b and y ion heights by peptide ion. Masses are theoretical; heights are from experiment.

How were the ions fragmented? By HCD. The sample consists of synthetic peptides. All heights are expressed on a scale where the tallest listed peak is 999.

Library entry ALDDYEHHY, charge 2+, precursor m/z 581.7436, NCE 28
182.081	30	y1
185.128	290	b2
300.155	90	b3
319.140	130	y2
374.656	30	y5++
415.182	60	b4
432.170	60	y6++
456.199	120	y3
489.683	250	y7++
491.207	20	b8++
546.225	240	y8++
578.246	20	b5
585.242	100	y4
748.305	180	y5
844.347	20	b7
863.332	230	y6
978.359	999	y7
981.406	20	b8
1091.443	40	y8

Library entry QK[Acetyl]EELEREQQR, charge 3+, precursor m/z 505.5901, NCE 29
175.119	40	y1
299.171	30	b2
358.694	90	y5++
423.215	110	y6++
431.236	30	y3
479.757	220	y7++
544.278	380	y8++
608.799	999	y9++
693.852	110	y10++

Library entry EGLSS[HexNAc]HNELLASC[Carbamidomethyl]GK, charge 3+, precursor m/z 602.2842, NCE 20
300.155	100	b3
318.163	110	y6++
451.197	430	y4
522.234	999	y5
529.225	120	b8++
585.767	70	b9++
635.318	959	y6
748.402	340	y7
753.349	270	y12++
809.891	80	y13++
877.445	70	y8

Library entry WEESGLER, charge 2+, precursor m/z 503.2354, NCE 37
175.119	579	y1
304.162	100	y2
316.129	80	b2
417.246	60	y3
474.267	220	y4
561.299	659	y5
690.342	999	y6
819.384	719	y7